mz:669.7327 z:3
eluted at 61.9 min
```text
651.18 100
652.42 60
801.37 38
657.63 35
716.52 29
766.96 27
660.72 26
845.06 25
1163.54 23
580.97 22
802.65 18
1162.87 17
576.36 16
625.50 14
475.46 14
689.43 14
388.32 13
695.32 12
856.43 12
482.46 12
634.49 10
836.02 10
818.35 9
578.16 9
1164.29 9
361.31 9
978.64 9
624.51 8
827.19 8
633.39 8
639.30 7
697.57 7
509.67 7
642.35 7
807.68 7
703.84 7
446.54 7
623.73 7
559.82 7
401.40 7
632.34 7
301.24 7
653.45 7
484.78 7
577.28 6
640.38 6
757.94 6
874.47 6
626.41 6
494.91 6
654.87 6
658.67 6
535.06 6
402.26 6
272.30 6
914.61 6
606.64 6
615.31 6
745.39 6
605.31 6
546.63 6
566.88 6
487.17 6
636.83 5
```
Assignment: VAALQLVPLLAASALTSSGPK - 90%
Modified residues: none; Molecular formula: C91H159N23O27; Calculated mass: 2006.1776 Da; Precursor error: -0.7 ppm; Explained intensity: 41%; Bond coverage: 9 of 20; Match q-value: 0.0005; Neutral mass: 2006.176 Da
Peak assignments: 651.18 = b14-H2O²⁺ | 801.37 = b17-H2O²⁺ | 716.52 = b15²⁺ | 766.96 = b16²⁺ | 845.06 = b18-H2O²⁺ | 580.97 = b12²⁺ | 576.36 = y6 | 475.46 = y5 | 689.43 = y7 | 388.32 = y4 | 695.32 = b7 | 624.51 = b13²⁺ | 827.19 = y17²⁺ | 301.24 = y3 | 577.28 = y6 M+1

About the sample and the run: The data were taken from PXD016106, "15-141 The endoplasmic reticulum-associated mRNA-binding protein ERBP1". Source species: Trypanosoma brucei. Tandem affinity purification of TAP-ERBP1 (IgG sepharose, TEV cleavage, calmodulin column, EGTA elution) from bloodstream-form T. brucei; co-purifying proteins analysed by LC-MS on an LTQ Orbitrap; label-free quantification. Sample details: material: bloodstream-form cells, affinity-purified protein complexes; extract: tandem affinity purification eluate. The digestion used trypsin. Instrument = LTQ Orbitrap; fragmentation = CID. Fragment tolerance: 0.5 m/z.